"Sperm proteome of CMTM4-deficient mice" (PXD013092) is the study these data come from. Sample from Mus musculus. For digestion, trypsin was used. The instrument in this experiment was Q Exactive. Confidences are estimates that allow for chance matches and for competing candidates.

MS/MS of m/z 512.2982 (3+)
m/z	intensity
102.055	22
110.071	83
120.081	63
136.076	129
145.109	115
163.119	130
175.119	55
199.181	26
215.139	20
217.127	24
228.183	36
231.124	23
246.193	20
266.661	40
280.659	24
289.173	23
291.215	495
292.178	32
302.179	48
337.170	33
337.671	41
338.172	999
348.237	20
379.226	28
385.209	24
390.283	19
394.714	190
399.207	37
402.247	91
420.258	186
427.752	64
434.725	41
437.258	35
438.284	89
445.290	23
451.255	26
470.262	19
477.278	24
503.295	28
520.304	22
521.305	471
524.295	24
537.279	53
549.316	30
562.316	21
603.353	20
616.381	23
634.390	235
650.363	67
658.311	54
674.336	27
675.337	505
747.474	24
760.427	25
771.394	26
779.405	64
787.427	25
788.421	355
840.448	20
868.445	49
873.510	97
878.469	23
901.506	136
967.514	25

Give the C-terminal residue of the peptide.
The residue is lysine (K).

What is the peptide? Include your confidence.
1) (itraq4)-RC(cam)VDLIITEK(itraq4) [confident, 99%]

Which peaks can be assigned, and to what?
291.215 (y1); 420.258 (y2); 521.305 (y3); 634.390 (y4); 747.474 (y5); 231.124 (b2^2); 280.659 (b3^2); 675.337 (b4); 338.172 (b4^2); 788.421 (b5); 394.714 (b5^2); 901.506 (b6); 451.255 (b6^2); 402.247 (y2-H2O); 503.295 (y3-H2O); 616.381 (y4-H2O); 658.311 (b4-NH3); 771.394 (b5-NH3); 549.316 (b8-H2O^2); 760.427 (a5); 873.510 (a6); 215.139 (int. IT); 102.055 (immonium E); 145.109 (intact tag)

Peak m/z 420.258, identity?
At m/z 420.258 the ion is y2, which denotes the last 2 residues (EK), charge 1+.

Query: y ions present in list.
y1, y2, y3, y4 and y5.